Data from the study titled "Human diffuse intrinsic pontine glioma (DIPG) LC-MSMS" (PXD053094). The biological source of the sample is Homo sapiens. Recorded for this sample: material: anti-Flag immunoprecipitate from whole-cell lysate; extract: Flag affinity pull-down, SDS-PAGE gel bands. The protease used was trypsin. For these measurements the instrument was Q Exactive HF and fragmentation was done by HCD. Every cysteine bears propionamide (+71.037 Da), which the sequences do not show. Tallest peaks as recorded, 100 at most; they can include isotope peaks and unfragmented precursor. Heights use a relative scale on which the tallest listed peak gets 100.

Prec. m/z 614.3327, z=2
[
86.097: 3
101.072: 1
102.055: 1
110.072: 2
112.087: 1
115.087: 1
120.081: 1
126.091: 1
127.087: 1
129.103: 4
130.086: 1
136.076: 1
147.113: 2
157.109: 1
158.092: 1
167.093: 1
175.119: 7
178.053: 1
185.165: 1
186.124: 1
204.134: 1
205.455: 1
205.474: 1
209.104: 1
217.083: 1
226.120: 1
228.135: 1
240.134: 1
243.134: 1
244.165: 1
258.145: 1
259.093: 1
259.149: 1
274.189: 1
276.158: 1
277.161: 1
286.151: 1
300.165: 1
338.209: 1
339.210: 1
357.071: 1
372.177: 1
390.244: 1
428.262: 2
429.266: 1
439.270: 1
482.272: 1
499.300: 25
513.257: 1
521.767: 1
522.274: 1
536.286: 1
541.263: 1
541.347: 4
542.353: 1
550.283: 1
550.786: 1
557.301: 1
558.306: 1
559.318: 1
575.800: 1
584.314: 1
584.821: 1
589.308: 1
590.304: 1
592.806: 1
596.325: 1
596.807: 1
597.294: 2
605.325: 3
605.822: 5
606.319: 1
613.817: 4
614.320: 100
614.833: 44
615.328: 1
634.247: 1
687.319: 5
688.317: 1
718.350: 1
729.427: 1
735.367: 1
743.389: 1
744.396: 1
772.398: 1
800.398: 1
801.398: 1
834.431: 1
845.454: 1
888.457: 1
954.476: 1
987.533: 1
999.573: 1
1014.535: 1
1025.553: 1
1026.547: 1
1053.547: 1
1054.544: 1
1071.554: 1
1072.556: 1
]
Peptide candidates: {"KGHAVGDIPGVR + a sodium ion in place of a proton (+21.982 Da) (site open)": "highly likely"}
Peak assignments:
175.12 → y1
274.19 → y2
428.26 → y4
541.35 → y5
735.37 → y7
521.77 → y10^2
550.28 → y11^2
186.12 → b2
687.32 → b7
800.40 → b8
954.48 → b10
1053.55 → b11
157.11 → y1-H2O
158.09 → y1-NH3
718.35 → y7-NH3
888.46 → y9-NH3
513.26 → y10-NH3^2
1025.55 → a11
605.33 → precursor-H2O^2
605.82 → precursor-NH3^2
228.14 → internal AVG
86.10 → imm. L/I
110.07 → imm. H
112.09 → imm. R-NH3
429.27 → y4 M+1
522.27 → y10^2 M+1
542.35 → y5 M+1
550.79 → y11^2 M+1
606.32 → precursor-NH3^2 M+1
688.32 → b7 M+1
801.40 → b8 M+1
1054.54 → b11 M+1